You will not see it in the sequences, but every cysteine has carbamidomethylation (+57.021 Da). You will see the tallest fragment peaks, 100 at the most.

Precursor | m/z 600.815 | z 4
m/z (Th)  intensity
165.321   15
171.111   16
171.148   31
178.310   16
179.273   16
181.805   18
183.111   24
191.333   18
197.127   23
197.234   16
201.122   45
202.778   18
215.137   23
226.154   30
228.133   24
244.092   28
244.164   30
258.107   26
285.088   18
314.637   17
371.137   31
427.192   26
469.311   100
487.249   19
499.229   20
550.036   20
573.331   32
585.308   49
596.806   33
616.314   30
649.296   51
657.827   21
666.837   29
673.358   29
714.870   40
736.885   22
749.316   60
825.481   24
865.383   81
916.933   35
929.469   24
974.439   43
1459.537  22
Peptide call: not identified
Measured neutral mass: 2399.231 Da

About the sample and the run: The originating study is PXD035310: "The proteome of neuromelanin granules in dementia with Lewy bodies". Origin (species): Homo sapiens. The digesting enzyme was trypsin. Fragmentation: HCD; instrument: Orbitrap Fusion Lumos.